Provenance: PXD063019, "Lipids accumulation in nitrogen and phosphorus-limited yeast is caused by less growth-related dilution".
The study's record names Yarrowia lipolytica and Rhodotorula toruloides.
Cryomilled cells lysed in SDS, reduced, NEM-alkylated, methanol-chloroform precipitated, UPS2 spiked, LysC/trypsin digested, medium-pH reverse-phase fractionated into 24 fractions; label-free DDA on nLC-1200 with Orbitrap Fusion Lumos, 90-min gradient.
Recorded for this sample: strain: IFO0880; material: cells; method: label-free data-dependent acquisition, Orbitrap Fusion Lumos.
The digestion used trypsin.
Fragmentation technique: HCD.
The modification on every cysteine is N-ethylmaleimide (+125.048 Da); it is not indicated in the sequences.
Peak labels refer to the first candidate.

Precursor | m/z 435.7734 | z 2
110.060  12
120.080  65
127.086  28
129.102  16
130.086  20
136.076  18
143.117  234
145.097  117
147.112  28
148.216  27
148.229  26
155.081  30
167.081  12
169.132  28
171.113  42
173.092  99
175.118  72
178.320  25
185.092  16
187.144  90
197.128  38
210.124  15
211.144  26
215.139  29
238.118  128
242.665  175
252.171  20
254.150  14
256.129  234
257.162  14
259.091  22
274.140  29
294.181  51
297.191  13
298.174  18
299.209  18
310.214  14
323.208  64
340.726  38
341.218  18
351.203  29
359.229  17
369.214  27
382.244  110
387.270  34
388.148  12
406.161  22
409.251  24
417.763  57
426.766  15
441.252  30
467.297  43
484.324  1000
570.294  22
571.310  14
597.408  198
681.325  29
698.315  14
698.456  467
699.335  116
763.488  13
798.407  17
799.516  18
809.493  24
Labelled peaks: y1 +R = 175.118; y3 +LV = 387.270; y4 +P = 484.324; y4++ = 242.665; y5 +L = 597.408; y5++ = 299.209; y6 +T = 698.456; b2 +AT = 173.092; b3 +T = 274.140; y2-NH3 = 257.162; y4-NH3 = 467.297; y6-H2O++ = 340.726; y6-NH3++ = 341.218; b2-H2O = 155.081; b3-H2O = 256.129; b4-H2O = 369.214; a2 = 145.097; p-H2O++ = 426.766; internal TL-CO = 187.144; internal TL-H2O = 197.128; internal LP = 211.144; internal TL = 215.139; internal PLV = 310.214
Possible sequences:
1) ATTLPLVR [99%]
Modifications: none
Elemental formula: C39H71N11O11
Theoretical neutral mass: 869.5335 Da